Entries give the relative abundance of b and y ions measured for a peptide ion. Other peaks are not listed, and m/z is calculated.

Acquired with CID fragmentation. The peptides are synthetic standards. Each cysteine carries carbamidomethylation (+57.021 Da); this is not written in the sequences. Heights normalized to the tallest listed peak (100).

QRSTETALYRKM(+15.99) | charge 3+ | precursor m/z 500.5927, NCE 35
143.087 | 1 b2^2
166.053 | 21 y1
237.127 | 3 b4^2
285.167 | 6 b2
294.148 | 7 y2
301.648 | 3 b5^2
307.160 | 16 y4^2
352.172 | 12 b6^2
363.702 | 50 y5^2
372.199 | 3 b3
387.691 | 16 b7^2
399.221 | 25 y6^2
444.233 | 13 b8^2
449.744 | 53 y7^2
450.249 | 35 y3
473.247 | 51 b4
514.266 | 3 y8^2
525.764 | 5 b9^2
564.790 | 2 y9^2
602.289 | 49 b5
603.815 | 28 b10^2
608.306 | 13 y10^2
613.313 | 100 y4
667.862 | 74 b11^2
686.356 | 5 y11^2
703.337 | 22 b6
726.397 | 53 y5
774.374 | 61 b7
797.434 | 16 y6
887.458 | 7 b8
898.482 | 4 y7
1027.524 | 1 y8
1050.521 | 1 b9

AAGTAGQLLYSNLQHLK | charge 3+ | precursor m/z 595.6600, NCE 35
199.132 | 1 y3^2
200.103 | 1 b3
260.197 | 1 y2
263.161 | 1 y4^2
301.151 | 2 b4
319.703 | 1 y5^2
372.188 | 2 b5
376.724 | 1 y6^2
397.256 | 1 y3
420.240 | 1 y7^2
429.209 | 1 b6
501.772 | 1 y8^2
525.314 | 1 y4
557.268 | 1 b7
558.314 | 1 y9^2
614.856 | 1 y10^2
638.398 | 1 y5
670.352 | 1 b8
678.885 | 2 y11^2
707.396 | 28 y12^2
742.915 | 27 y13^2
752.441 | 1 y6
763.392 | 1 b15^2
783.436 | 1 b9
793.438 | 30 y14^2
819.934 | 1 b16^2
821.949 | 100 y15^2
839.473 | 1 y7
857.468 | 5 y16^2
946.499 | 1 b10
1002.537 | 1 y8
1033.531 | 1 b11
1115.621 | 1 y9
1147.574 | 1 b12
1228.705 | 1 y10
1260.658 | 1 b13
1356.763 | 1 y11

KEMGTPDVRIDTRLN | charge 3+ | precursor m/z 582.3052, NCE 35
195.096 | 1 b3^2
246.145 | 1 y2
252.150 | 1 y4^2
258.145 | 1 b2
274.131 | 1 b5^2
366.206 | 1 y6^2
380.171 | 1 b7^2
389.185 | 1 b3
402.246 | 1 y3
429.705 | 1 b8^2
444.257 | 1 y7^2
446.207 | 1 b4
493.791 | 100 y8^2
503.294 | 10 y4
507.755 | 1 b9^2
547.254 | 1 b5
551.304 | 2 y9^2
564.298 | 5 b10^2
599.831 | 1 y10^2
618.321 | 1 y5
621.811 | 6 b11^2
644.307 | 1 b6
650.354 | 1 y11^2
672.335 | 1 b12^2
678.865 | 5 y12^2
731.405 | 1 y6
744.385 | 17 y13^2
750.385 | 1 b13^2
759.334 | 29 b7
808.907 | 14 y14^2
858.403 | 1 b8
887.506 | 1 y7
986.574 | 1 y8
1014.504 | 1 b9
1198.654 | 1 y10

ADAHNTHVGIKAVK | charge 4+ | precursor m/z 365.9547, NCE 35
147.113 | 3 y1
149.109 | 1 y4^3
159.113 | 7 y3^2
186.804 | 11 y5^3
187.071 | 11 b2
198.087 | 1 b4^2
223.160 | 1 y4^2
246.181 | 2 y2
249.777 | 1 b7^3
255.109 | 1 b5^2
258.108 | 1 b3
279.702 | 1 y5^2
282.800 | 1 b8^3
284.520 | 1 y8^3
301.807 | 1 b9^3
305.633 | 1 b6^2
308.213 | 2 y6^2
317.218 | 6 y3
318.203 | 3 y9^3
339.502 | 1 b10^3
356.217 | 5 y10^3
357.747 | 25 y7^2
374.162 | 2 b7^2
395.167 | 1 b4
401.903 | 18 y11^3
405.879 | 1 b12^3
423.696 | 2 b8^2
425.582 | 100 y12^3
438.902 | 5 b13^3
445.313 | 4 y4
452.207 | 8 b9^2
463.925 | 85 y13^3
476.801 | 1 y9^2
509.210 | 4 b5
558.397 | 1 y5
572.797 | 3 b11^2
602.352 | 2 y11^2
608.315 | 1 b12^2
610.258 | 1 b6
615.419 | 4 y6
637.870 | 1 y12^2
695.383 | 1 y13^2
714.487 | 1 y7
747.317 | 1 b7
846.385 | 1 b8
851.546 | 1 y8
903.407 | 1 b9
1016.491 | 1 b10

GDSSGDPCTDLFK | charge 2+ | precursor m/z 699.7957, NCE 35
260.088 | 2 b3
294.181 | 4 y2
347.120 | 5 b4
392.189 | 1 y6^2
404.141 | 2 b5
407.265 | 3 y3
440.715 | 5 y7^2
498.229 | 1 y8^2
519.168 | 25 b6
522.292 | 5 y4
526.740 | 1 y9^2
570.255 | 7 y10^2
613.772 | 17 y11^2
616.221 | 1 b7
623.340 | 4 y5
671.285 | 1 y12^2
776.252 | 2 b8
783.371 | 2 y6
877.299 | 4 b9
880.423 | 100 y7
992.326 | 3 b10
995.450 | 12 y8
1052.472 | 21 y9
1105.410 | 6 b11
1139.504 | 6 y10
1226.536 | 1 y11
1252.479 | 7 b12

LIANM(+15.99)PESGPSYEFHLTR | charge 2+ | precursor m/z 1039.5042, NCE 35
389.251 | 5 y3
412.255 | 1 b4
526.310 | 23 y4
559.291 | 12 b5
575.288 | 8 y9^2
603.799 | 9 y10^2
647.315 | 16 y11^2
656.344 | 2 b6
673.378 | 36 y5
711.836 | 6 y12^2
760.362 | 46 y13^2
785.386 | 29 b7
802.421 | 46 y6
833.880 | 14 y14^2
845.383 | 23 b15^2
872.418 | 29 b8
890.902 | 44 y15^2
901.925 | 6 b16^2
926.420 | 66 y16^2
929.440 | 14 b9
952.448 | 26 b17^2
965.484 | 53 y7
982.962 | 27 y17^2
1026.492 | 6 b10
1052.516 | 3 y8
1113.525 | 9 b11
1149.569 | 46 y9
1206.590 | 44 y10
1276.588 | 9 b12
1293.622 | 43 y11
1405.630 | 2 b13
1422.665 | 20 y12
1519.718 | 100 y13
1689.758 | 6 b15
1802.842 | 13 b16
1851.833 | 4 y16
1903.890 | 10 b17

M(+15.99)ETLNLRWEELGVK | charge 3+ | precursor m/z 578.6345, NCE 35
246.181 | 1 y2
273.168 | 1 y5^2
277.085 | 13 b2
303.203 | 1 y3
378.133 | 3 b3
416.287 | 7 y4
430.729 | 1 y7^2
437.726 | 2 b7^2
491.217 | 2 b4
508.780 | 10 y8^2
530.766 | 3 b8^2
545.329 | 14 y5
565.322 | 10 y9^2
595.287 | 2 b9^2
605.260 | 1 b5
622.343 | 22 y10^2
659.808 | 2 b10^2
674.372 | 4 y6
678.885 | 34 y11^2
716.350 | 1 b11^2
718.344 | 1 b6
729.409 | 100 y12^2
744.861 | 5 b12^2
793.930 | 21 y13^2
794.395 | 21 b13^2
860.451 | 4 y7
874.445 | 1 b7
1016.552 | 1 y8
1060.524 | 1 b8
1129.636 | 1 y9
1243.679 | 1 y10
1318.610 | 1 b10
1488.715 | 1 b12

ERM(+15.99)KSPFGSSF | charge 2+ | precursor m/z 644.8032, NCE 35
253.118 | 14 y2
286.151 | 10 b2
340.150 | 4 y3
373.187 | 2 b6^2
397.172 | 8 y4
428.714 | 5 y8^2
433.186 | 11 b3
446.721 | 5 b7^2
475.232 | 10 b8^2
502.231 | 4 y9^2
518.748 | 30 b9^2
544.240 | 53 y5
561.281 | 52 b4
562.264 | 61 b10^2
580.282 | 100 y10^2
648.313 | 2 b5
728.325 | 40 y7
745.366 | 1 b6
856.420 | 5 y8
892.435 | 29 b7
949.456 | 12 b8
1003.455 | 7 y9
1036.488 | 5 b9
1123.520 | 1 b10
1159.556 | 1 y10

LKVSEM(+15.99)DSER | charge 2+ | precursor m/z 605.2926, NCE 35
175.119 | 1 y1
242.186 | 21 b2
279.168 | 1 b5^2
304.162 | 1 y2
327.132 | 1 y5^2
341.255 | 19 b3
391.194 | 19 y3
410.199 | 1 b7^2
428.287 | 3 b4
435.169 | 1 y7^2
484.703 | 2 y8^2
506.221 | 5 y4
518.237 | 1 b9^2
548.751 | 25 y9^2
557.329 | 9 b5
653.256 | 16 y5
704.365 | 1 b6
782.299 | 10 y6
819.392 | 16 b7
869.331 | 66 y7
906.424 | 1 b8
968.399 | 100 y8
1035.466 | 6 b9
1096.494 | 1 y9

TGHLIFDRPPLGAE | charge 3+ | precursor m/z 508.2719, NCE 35
148.060 | 5 y1
159.076 | 1 b2
205.113 | 1 b4^2
219.098 | 3 y2
261.655 | 1 b5^2
276.119 | 3 y3
296.135 | 1 b3
335.190 | 1 b6^2
370.208 | 1 y7^2
389.203 | 1 y4
392.703 | 1 b7^2
409.219 | 1 b4
427.722 | 1 y8^2
470.754 | 12 b8^2
486.256 | 2 y5
501.256 | 1 y9^2
519.280 | 1 b9^2
522.303 | 2 b5
557.798 | 1 y10^2
567.806 | 1 b10^2
583.309 | 4 y6
614.340 | 1 y11^2
624.348 | 19 b11^2
652.859 | 25 b12^2
669.372 | 1 b6
682.870 | 1 y12^2
688.378 | 100 b13^2
711.380 | 1 y13^2
739.410 | 1 y7
784.399 | 1 b7
854.437 | 2 y8
940.500 | 1 b8
1001.505 | 1 y9
1247.690 | 1 b11

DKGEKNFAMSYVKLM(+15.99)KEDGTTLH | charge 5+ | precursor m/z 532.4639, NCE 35
156.077 | 31 y1
185.608 | 3 y3^2
236.132 | 2 y4^2
244.129 | 15 b2
264.642 | 2 y5^2
269.161 | 10 y2
279.648 | 7 b5^2
297.484 | 4 b8^3
301.151 | 5 b3
322.156 | 3 y6^2
336.669 | 15 b6^2
341.164 | 3 b9^3
370.175 | 21 b10^3
370.208 | 21 y3
386.677 | 7 y7^2
387.525 | 26 y10^3
410.203 | 17 b7^2
424.529 | 10 b11^3
445.722 | 20 b8^2
450.725 | 11 y8^2
457.552 | 13 b12^3
463.247 | 15 y12^3
471.256 | 18 y4
500.250 | 40 b13^3
511.242 | 20 b9^2
524.242 | 6 y9^2
528.278 | 1 y5
537.945 | 13 b14^3
554.758 | 20 b10^2
558.288 | 100 b5
580.784 | 48 y10^2
586.957 | 17 b15^3
629.655 | 41 b16^3
636.290 | 36 b11^2
643.305 | 44 y6
644.832 | 56 y11^2
672.331 | 21 b6
672.669 | 21 b17^3
685.824 | 12 b12^2
694.366 | 40 y12^2
701.008 | 19 y18^3
711.011 | 14 b18^3
730.019 | 19 b19^3
749.872 | 14 b13^2
763.701 | 10 b20^3
772.347 | 14 y7
775.898 | 52 y13^2
786.720 | 14 y20^3
797.384 | 20 b21^3
805.728 | 3 y21^3
806.414 | 5 b14^2
819.400 | 100 b7
819.414 | 100 y14^2
848.426 | 3 y22^3
879.931 | 8 b15^2
884.934 | 34 y15^2
890.437 | 10 b8
900.442 | 14 y8
920.453 | 13 y16^2
1008.500 | 1 b17^2
1021.477 | 4 b9
1047.478 | 2 y9
1066.014 | 1 b18^2
1094.524 | 1 b19^2
1108.509 | 2 b10
1160.562 | 1 y10
1179.577 | 1 y20^2
1195.572 | 1 b21^2
1271.573 | 1 b11
1288.657 | 1 y11
1370.641 | 1 b12
1387.725 | 1 y12